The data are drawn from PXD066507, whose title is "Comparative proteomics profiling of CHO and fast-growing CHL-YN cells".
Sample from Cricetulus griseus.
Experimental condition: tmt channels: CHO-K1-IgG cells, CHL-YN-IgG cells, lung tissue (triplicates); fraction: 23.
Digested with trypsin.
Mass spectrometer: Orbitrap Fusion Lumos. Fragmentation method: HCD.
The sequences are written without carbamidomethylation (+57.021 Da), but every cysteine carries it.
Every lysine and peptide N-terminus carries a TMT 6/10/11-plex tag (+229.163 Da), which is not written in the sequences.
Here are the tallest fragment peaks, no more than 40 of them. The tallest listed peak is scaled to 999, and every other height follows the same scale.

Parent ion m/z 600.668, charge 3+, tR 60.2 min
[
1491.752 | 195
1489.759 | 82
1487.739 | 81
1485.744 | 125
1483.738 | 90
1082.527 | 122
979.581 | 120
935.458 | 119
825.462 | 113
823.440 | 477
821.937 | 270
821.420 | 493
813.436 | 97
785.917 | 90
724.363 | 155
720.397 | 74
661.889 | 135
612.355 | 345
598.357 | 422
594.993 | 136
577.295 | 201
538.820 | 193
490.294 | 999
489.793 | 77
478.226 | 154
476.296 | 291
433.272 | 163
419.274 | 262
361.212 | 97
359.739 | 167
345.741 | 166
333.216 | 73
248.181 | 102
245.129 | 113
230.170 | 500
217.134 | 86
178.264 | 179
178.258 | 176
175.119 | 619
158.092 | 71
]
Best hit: MKFNPFVTSDR
Probability: 99%
Modified residues: only the fixed ones | Elemental formula: C76[13C]8H132N18[15N]2O21S | Calculated mass: 1798.9806 Da | Explained intensity: 62% | Backbone bonds with an ion: 8 of 10 | Residues the ladder does not order: T8-D10
Fragment assignments:
[
1491.752 | 195 "unknown"
1489.759 | 82 "unknown"
1487.739 | 81 "unknown"
1485.744 | 125 "unknown"
1483.738 | 90 "unknown"
1082.527 | 122 "y9"
979.581 | 120 "b4"
935.458 | 119 "y8"
825.462 | 113 "unknown"
823.440 | 477 "unknown"
821.937 | 270 "unknown"
821.420 | 493 "y7"
813.436 | 97 "b10(2+)"
785.917 | 90 "unknown"
724.363 | 155 "y6"
720.397 | 74 "y10(2+)"
661.889 | 135 "b7(2+)"
612.355 | 345 "b6(2+)"
598.357 | 422 "unknown"
594.993 | 136 "parent-NH3(3+)"
577.295 | 201 "y5"
538.820 | 193 "b5(2+)"
490.294 | 999 "b4(2+)"
489.793 | 77 "unknown"
478.226 | 154 "y4"
476.296 | 291 "unknown"
433.272 | 163 "b3(2+)"
419.274 | 262 "unknown"
361.212 | 97 "b1"
359.739 | 167 "b2(2+)"
345.741 | 166 "unknown"
333.216 | 73 "a1"
248.181 | 102 "unknown"
245.129 | 113 "PF internal"
230.170 | 500 "cleaved tag"
217.134 | 86 "PF-CO internal"
178.264 | 179 "unknown"
178.258 | 176 "unknown"
175.119 | 619 "y1"
158.092 | 71 "y1-NH3"
]